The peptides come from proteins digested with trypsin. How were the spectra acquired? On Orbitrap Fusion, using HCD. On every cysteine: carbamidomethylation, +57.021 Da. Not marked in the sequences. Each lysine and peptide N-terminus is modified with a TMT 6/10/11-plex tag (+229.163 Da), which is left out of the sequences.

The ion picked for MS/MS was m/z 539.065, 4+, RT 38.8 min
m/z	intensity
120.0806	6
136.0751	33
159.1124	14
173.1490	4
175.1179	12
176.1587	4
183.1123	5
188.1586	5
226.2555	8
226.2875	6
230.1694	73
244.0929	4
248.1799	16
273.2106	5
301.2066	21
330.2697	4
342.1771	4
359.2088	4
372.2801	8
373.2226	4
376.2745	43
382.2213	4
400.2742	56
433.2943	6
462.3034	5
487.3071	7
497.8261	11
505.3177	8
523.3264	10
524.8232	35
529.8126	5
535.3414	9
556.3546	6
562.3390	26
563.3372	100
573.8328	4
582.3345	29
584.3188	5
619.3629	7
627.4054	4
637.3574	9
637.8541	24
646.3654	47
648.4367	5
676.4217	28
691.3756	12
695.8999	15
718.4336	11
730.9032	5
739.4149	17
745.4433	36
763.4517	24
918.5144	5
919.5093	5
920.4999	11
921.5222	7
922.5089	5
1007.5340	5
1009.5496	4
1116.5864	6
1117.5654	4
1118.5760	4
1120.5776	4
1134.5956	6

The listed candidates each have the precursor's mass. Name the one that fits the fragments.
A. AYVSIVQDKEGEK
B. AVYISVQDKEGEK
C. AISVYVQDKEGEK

B fits best.

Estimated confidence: 99%
Interpreted peaks: immonium Y at 136.0751; intact tag at 230.1694; internal-QD at 244.0929; a1 at 273.2106; b1 at 301.2066; a2 at 372.2801; y1 at 376.2745; b2 at 400.2742; y2-H2O at 487.3071; y2 at 505.3177; y5^2 at 524.8232; a3 at 535.3414; y3 at 562.3390; b3 at 563.3372; y6^2 at 582.3345; y7-H2O^2 at 637.3574; y7-NH3^2 at 637.8541; y7^2 at 646.3654; b4 at 676.4217; y4 at 691.3756; y8^2 at 695.8999; y9-NH3^2 at 730.9032; y9^2 at 739.4149; b5-H2O at 745.4433; b5 at 763.4517; y12-NH3^2 at 918.5144